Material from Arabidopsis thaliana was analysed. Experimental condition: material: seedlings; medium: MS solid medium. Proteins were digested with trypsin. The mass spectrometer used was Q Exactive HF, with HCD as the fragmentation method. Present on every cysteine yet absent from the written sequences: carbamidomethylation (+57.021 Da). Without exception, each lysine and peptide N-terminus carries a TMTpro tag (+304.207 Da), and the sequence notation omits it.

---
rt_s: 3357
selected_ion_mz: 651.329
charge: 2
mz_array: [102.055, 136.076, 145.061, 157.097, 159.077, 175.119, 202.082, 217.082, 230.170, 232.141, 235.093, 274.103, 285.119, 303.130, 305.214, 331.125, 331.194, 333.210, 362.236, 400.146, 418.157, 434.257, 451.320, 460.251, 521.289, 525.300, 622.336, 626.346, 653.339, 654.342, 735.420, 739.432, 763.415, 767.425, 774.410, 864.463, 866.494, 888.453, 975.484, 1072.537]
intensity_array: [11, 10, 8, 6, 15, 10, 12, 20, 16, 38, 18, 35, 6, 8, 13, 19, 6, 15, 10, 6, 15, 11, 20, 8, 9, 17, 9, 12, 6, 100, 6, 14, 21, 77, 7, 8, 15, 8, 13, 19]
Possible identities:
* GYELVSGGTD [99%]
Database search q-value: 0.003
Neutral mass: 1300.643 Da
Order taken from the database: S6-G8, T9-D10
Peak assignments:
mz,ion
102.06,imm(E)
136.08,imm(Y)
145.06,int(SG)
159.08,int(GT)
202.08,int(SGG)
217.08,y_2-H2O
235.09,y_2
274.10,y_3-H2O
303.13,int(SGGT)
305.21,intact tag
331.13,y_4-H2O
362.24,b_1
418.16,y_5-H2O
525.30,b_2
626.35,a_3
654.34,b_3
739.43,a_4
767.43,b_4
866.49,b_5